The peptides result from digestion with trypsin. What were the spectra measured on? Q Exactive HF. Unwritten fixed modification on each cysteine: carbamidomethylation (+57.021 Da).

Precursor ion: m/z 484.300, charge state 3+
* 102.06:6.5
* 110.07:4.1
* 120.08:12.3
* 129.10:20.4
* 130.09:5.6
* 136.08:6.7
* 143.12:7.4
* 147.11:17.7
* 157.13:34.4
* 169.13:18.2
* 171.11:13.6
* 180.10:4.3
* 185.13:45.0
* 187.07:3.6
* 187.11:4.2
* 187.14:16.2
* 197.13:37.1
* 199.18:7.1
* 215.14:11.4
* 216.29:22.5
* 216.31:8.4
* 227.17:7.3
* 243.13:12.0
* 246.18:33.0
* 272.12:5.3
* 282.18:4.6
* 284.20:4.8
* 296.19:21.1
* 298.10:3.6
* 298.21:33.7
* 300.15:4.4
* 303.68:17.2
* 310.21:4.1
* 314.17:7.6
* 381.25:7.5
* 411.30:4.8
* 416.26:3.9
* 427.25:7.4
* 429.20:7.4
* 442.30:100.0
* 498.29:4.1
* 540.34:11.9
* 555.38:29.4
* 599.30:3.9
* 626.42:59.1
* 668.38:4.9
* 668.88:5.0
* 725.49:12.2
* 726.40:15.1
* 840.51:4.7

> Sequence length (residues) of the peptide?
The peptide has 14 residues.

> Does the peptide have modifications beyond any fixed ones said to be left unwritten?
No modifications to list.

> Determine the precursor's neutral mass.
In daltons, 1449.878, from (m/z − 1.00728) × 3.

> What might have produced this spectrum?
LALLEADVALPVVK (confidence 99%)

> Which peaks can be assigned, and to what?
| m/z | ion |
|---|---|
| 147.11 | y1 |
| 246.18 | y2 |
| 442.30 | y4 |
| 555.38 | y5 |
| 626.42 | y6 |
| 725.49 | y7 |
| 840.51 | y8 |
| 185.13 | b2 |
| 298.21 | b3 |
| 411.30 | b4 |
| 540.34 | b5 |
| 726.40 | b7 |
| 129.10 | y1-H2O |
| 130.09 | y1-NH3 |
| 157.13 | a2 |
| 143.12 | internal VA-CO |
| 169.13 | internal PV-CO |
| 171.11 | internal VA |
| 187.07 | internal AD |
| 197.13 | internal PV |
| 199.18 | internal LL-CO |
| 215.14 | internal LE-CO |
| 227.17 | internal LL |
| 243.13 | internal LE |
| 282.18 | internal ALP |
| 284.20 | internal VAL |
| 296.19 | internal PVV |
| 310.21 | internal LPV |
| 314.17 | internal LEA |
| 381.25 | internal VALP |
| 427.25 | internal ALLE |
| 429.20 | internal LEAD |
| 102.06 | immonium E |

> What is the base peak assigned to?
The peak at m/z 442.30 is the ion y4, which here means the last 4 residues (PVVK), charge 1+.